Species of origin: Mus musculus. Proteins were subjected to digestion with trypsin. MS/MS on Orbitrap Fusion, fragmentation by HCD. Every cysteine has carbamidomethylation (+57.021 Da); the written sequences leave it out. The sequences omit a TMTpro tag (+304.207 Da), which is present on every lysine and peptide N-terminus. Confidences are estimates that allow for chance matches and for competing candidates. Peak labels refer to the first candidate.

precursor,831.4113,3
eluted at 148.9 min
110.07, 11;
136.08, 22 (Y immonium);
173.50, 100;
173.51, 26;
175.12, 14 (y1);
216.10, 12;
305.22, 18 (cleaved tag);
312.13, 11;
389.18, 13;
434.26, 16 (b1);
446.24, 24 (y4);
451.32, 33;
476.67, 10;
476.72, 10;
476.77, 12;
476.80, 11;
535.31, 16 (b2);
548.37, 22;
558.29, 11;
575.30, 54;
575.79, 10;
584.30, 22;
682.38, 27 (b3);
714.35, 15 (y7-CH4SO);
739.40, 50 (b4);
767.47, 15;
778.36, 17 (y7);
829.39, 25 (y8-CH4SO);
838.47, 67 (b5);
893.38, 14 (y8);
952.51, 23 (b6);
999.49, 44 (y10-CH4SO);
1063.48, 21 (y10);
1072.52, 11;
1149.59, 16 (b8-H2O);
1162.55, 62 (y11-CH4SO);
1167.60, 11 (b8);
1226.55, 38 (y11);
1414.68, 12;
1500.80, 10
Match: ETFGVNNTVYGIDAM[Oxidation]NPSSR
Reliability: strong
Residues whose order the peaks leave open: N7-T8, G11-I12, A14-N16, P17-S19